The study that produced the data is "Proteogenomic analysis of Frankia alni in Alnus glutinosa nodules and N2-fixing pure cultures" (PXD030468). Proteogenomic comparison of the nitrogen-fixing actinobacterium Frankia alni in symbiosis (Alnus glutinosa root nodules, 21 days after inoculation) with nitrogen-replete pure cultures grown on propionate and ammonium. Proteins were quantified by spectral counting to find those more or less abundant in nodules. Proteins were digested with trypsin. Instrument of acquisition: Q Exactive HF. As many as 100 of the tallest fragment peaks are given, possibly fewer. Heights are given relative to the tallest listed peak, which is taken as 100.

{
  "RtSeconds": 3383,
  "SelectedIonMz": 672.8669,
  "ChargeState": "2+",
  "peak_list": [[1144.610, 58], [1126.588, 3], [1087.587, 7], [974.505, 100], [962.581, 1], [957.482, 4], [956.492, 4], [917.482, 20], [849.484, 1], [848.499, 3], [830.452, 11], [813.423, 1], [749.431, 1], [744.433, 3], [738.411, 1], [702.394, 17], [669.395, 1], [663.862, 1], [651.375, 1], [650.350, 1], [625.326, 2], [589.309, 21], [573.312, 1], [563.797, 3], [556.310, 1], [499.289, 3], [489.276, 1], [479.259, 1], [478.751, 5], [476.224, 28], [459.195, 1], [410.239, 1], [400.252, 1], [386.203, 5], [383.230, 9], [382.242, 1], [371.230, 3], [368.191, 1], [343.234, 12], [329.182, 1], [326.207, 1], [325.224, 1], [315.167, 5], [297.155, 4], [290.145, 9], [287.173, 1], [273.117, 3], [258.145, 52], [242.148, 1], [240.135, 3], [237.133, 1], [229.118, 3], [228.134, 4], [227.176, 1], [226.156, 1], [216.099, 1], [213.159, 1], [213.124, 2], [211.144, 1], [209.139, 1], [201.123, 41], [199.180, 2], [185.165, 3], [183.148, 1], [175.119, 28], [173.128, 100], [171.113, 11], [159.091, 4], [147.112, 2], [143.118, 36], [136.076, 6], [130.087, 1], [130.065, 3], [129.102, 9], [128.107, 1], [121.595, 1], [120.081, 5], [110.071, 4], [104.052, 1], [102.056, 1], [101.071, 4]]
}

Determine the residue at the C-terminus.
Arginine, written R.

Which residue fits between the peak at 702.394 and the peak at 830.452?
The separation is 128.058, consistent with glutamine (Q) at residue mass 128.059.

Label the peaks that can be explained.
175.119 is y1 +R, 290.145 is y2 +D, 476.224 is y3 +W, 589.309 is y4 +I, 702.394 is y5 +L, 830.452 is y6 +Q, 917.482 is y7 +S, 974.505 is y8 +G, 1087.587 is y9 +I, 1144.610 is y10 +G, 201.123 is b2 +SI, 258.145 is b3 +G, 371.230 is b4 +I, 273.117 is y2-NH3, 459.195 is y3-NH3, 813.423 is y6-NH3, 956.492 is y8-H2O, 957.482 is y8-NH3, 478.751 is y8-H2O²⁺, 563.797 is y10-H2O²⁺, 240.135 is b3-H2O, 410.239 is b5-H2O, 625.326 is b7-H2O, 738.411 is b8-H2O, 173.128 is a2, 343.234 is a4, 663.862 is p-H2O²⁺, 143.118 is int(IG-CO), 171.113 is int(IG), 199.180 is int(LI-CO), 216.099 is int(SQ), 227.176 is int(LI), 228.134 is int(GIG), 242.148 is int(QL), 315.167 is int(GIGS), 329.182 is int(SQL), 386.203 is int(IGSQ), 101.071 is Imm-Q, 159.091 is Imm-W

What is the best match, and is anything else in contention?
SIGIGSQLIWDR
ID confidence: firm

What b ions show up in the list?
b2, b3 and b4.

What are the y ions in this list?
y1, y2, y3, y4, y5, y6, y7, y8, y9 and y10.